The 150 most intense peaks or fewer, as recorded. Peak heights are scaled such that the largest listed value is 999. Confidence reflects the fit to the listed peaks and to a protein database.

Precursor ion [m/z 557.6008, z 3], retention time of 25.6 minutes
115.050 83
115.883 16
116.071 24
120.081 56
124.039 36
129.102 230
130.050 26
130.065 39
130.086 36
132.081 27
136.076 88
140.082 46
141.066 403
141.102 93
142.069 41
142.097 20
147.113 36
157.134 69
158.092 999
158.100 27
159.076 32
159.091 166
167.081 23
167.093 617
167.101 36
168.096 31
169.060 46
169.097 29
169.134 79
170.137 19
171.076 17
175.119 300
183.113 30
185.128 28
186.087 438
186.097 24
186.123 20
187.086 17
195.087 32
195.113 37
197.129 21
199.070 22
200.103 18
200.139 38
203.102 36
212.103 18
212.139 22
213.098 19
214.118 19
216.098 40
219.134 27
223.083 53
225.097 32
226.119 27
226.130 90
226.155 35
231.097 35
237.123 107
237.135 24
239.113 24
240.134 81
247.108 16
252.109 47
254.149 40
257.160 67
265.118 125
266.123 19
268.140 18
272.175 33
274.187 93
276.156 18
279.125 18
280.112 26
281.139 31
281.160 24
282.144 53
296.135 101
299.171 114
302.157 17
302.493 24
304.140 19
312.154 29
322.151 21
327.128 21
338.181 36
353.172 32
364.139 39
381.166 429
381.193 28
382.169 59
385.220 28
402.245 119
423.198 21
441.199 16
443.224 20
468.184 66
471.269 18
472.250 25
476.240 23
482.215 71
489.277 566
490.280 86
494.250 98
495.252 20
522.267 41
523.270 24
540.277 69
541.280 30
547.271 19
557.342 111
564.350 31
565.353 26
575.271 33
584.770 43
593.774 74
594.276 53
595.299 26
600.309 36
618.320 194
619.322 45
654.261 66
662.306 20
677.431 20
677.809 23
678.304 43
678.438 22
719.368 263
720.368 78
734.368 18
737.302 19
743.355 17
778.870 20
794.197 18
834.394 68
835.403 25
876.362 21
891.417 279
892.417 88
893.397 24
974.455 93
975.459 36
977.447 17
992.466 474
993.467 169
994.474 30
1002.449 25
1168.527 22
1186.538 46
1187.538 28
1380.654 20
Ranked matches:
#1 NALWH(cam)TGDTESQVR (0.90)
Modifications: carbamidomethylation on H5
Chemical formula: C70H107N23O25
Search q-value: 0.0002
Organism: Homo sapiens
Observed mass: 1669.781 Da
Residues the ladder does not order: none
Ions assigned: 141.066 TG-H2O internal; 142.069 TG-H2O internal iso1; 157.134 AL-CO internal; 158.092 a2; 159.076 TG internal; 159.091 W immonium; 169.060 b2-NH3; 175.119 y1; 185.128 AL internal; 186.087 b2; 203.102 TE-CO internal; 216.098 SQ internal; 231.097 TE internal; 257.160 y2-NH3; 268.140 H(cam)T-CO internal; 274.187 y2; 281.160 b3-H2O; 282.144 b3-NH3; 296.135 H(cam)T internal; 299.171 b3; 353.172 WH(cam)-CO internal; 381.166 WH(cam) internal; 382.169 WH(cam) internal iso1; 385.220 y3-NH3; 402.245 y3; 468.184 H(cam)TGD internal; 471.269 y4-H2O; 472.250 y4-NH3; 482.215 WH(cam)T internal; 489.277 y4; 490.280 y4 iso1; 494.250 LWH(cam) internal; 495.252 LWH(cam) internal iso1; 584.770 y10-H2O^2; 593.774 y10^2; 594.276 y10^2 iso1; 595.299 LWH(cam)T internal; 600.309 y5-H2O; 618.320 y5; 619.322 y5 iso1; 662.306 b5-NH3; 677.809 y11-H2O^2; 678.304 y11-NH3^2; 719.368 y6; 720.368 y6 iso1; 743.355 y12^2; 778.870 y13^2; 834.394 y7; 835.403 y7 iso1; 891.417 y8; 892.417 y8 iso1; 974.455 y9-H2O; 975.459 y9-H2O iso1; 992.466 y9; 993.467 y9 iso1; 994.474 y9 iso2; 1168.527 y10-H2O; 1186.538 y10; 1187.538 y10 iso1

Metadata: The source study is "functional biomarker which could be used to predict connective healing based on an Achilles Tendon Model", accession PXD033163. The sample under study is from Homo sapiens. Conditions of this sample: material: Achilles tendon biopsy; clinical group: acute Achilles tendon rupture; method: C18 nanoLC, Q Exactive HF, data-dependent HCD. The sample was digested using trypsin. For these spectra the fragmentation method was HCD.